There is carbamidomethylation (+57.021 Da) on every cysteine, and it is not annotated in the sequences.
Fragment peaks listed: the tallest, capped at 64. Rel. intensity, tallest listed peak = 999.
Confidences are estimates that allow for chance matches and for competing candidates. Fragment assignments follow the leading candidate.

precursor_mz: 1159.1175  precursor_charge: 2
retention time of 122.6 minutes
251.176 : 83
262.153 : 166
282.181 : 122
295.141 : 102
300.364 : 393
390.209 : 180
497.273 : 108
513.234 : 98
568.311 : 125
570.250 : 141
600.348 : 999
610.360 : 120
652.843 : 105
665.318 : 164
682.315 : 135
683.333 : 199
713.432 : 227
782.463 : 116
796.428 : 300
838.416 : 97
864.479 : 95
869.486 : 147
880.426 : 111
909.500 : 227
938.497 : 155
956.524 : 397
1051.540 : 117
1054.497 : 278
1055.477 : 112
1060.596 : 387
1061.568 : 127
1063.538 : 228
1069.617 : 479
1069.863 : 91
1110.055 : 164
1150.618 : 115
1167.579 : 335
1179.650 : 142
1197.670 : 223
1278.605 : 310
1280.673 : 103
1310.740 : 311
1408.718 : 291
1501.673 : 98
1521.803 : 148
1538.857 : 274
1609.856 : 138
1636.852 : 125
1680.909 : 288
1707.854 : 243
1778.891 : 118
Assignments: 262.153 [y2], 390.209 [y3], 600.348 [y5], 713.432 [y6], 880.426 [y7], 1054.497 [y9], 1167.579 [y10], 1408.718 [y12], 1521.803 [y13], 1636.852 [y14], 1707.854 [y15], 1778.891 [y16], 610.360 [b7], 796.428 [b9], 909.500 [b10], 782.463 [y7-H3PO4], 869.486 [y8-H3PO4], 956.524 [y9-H3PO4], 1069.617 [y10-H3PO4], 1197.670 [y11-H3PO4], 1278.605 [y11-NH3], 1310.740 [y12-H3PO4], 1538.857 [y14-H3PO4], 1680.909 [y16-H3PO4], 1150.618 [prec-NH3^2], 513.234 [internal-PSAAAD]
ID: LLGPSAAADILQLSSS[+79.9663]LPLQSR (0.95)
Molecular formula: C98H170N27O35P | Monoisotopic mass: 2316.2090 Da | Error: +4.9 ppm | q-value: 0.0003 | From protein: E3 ubiquitin-protein ligase HUWE1 (HUWE1, Q7Z6Z7) | Protein's organism: Homo sapiens | Stretches of unproven order: L1-A6, L11-Q12, P18-L19, S21-R22

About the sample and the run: The biological source of the sample is Homo sapiens. Sample conditions: strain: Jurkat (CD22BBz CAR clone) co-incubated with NALM6; material: cells; time: 15 min co-incubation; extract: phosphopeptides (TiO2 and Fe-NTA enrichment); fraction: high pH fraction 11. Proteins were proteolysed with trypsin. The fragmentation method was HCD, and the measurements were made on Q Exactive HF-X.